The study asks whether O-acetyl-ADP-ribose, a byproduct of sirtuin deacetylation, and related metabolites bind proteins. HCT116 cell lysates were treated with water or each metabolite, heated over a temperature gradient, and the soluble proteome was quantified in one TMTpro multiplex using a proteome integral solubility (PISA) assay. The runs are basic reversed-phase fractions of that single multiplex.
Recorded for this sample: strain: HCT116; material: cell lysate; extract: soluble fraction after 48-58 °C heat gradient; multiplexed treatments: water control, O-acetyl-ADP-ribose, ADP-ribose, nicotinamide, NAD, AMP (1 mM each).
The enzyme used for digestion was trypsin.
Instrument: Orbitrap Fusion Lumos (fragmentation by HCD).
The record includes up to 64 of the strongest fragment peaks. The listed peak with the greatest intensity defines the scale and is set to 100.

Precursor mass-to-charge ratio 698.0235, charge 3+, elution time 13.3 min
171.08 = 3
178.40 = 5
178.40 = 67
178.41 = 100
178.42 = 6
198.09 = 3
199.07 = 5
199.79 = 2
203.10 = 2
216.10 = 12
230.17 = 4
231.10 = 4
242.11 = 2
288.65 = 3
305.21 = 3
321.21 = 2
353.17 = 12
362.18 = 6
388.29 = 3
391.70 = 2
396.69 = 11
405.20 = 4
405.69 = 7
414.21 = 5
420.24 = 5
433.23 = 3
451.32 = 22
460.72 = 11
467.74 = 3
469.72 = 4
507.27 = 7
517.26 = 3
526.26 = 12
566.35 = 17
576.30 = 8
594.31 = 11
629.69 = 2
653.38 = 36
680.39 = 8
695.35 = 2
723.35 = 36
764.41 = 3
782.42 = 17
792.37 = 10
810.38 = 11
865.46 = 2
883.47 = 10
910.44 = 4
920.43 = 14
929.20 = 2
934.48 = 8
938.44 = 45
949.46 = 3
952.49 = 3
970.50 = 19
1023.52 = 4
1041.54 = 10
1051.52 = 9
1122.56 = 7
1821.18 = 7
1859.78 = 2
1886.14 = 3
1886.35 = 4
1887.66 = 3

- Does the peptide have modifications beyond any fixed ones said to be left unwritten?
  Yes, modified as follows: a TMTpro tag on the N-terminus and a TMTpro tag on K14.

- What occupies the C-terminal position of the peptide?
  It is lysine (K).

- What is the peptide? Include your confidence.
  [+304.2071]-DSSESQLASTESDK[+304.2071] (confidence 0.99)

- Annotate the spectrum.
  {"internal-SQ-H2O": 198.09, "internal-TE-CO": 203.10, "internal-SQ": 216.10, "internal-TE": 231.10, "intact tag": 305.21, "b(1)": 420.24, "y(5)-H2O 2+": 433.23, "y(1)": 451.32, "b(2)": 507.27, "y(2)": 566.35, "b(3)-H2O": 576.30, "b(3)": 594.31, "y(3)": 653.38, "a(4)": 695.35, "b(4)": 723.35, "y(4)-H2O": 764.41, "y(4)": 782.42, "b(5)-H2O": 792.37, "b(5)": 810.38, "y(5)-H2O": 865.46, "y(5)": 883.47, "a(6)": 910.44, "b(6)-H2O": 920.43, "b(6)": 938.44, "y(6)-H2O": 952.49, "y(6)": 970.50, "y(7)-H2O": 1023.52, "y(7)": 1041.54, "b(7)": 1051.52, "b(8)": 1122.56}

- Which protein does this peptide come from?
  Protein ARK2N (ARK2N, Q96B23), residues 65 to 78.

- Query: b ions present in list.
  b1, b2, b3, b4, b5, b6, b7 and b8.

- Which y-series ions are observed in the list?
  y1, y2, y3, y4, y5, y6 and y7.

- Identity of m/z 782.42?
  m/z 782.42 is y(4): the last 4 residues (ESDK), charge 1+.